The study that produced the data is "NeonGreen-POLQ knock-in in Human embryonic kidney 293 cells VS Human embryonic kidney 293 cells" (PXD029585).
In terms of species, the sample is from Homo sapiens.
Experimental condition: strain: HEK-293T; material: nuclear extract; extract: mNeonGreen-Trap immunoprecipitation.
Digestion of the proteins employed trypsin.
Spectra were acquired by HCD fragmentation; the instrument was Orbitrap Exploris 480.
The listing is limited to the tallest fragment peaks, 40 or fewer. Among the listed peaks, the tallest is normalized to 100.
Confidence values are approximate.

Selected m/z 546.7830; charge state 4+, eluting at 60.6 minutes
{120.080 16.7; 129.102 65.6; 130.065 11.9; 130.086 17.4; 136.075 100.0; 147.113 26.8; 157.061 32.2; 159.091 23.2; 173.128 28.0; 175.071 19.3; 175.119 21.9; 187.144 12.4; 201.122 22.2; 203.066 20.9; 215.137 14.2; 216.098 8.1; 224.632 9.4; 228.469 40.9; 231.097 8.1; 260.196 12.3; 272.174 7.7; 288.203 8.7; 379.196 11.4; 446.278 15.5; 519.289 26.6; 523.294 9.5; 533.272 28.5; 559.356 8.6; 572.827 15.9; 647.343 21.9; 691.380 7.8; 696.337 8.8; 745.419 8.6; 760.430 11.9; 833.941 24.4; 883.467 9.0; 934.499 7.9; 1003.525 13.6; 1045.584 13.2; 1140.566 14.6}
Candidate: KYSPGYNTEVGDKWIWLK, probability 99%
Modified residues: none | Elemental formula: C104H150N24O28 | Cleavages seen: 9 of 17 | Protein: NADH dehydrogenase [ubiquinone] 1 alpha subcomplex subunit 10, mitochondrial (NDUFA10, O95299)
Assignments: 129.10 [y1-H2O] | 130.09 [y1-NH3] | 136.08 [imm. Y] | 147.11 [y1] | 159.09 [imm. W] | 260.20 [y2] | 379.20 [b3] | 446.28 [y3] | 523.29 [y8++] | 533.27 [b5] | 559.36 [y4] | 572.83 [y9++] | 696.34 [b6] | 1045.58 [y8]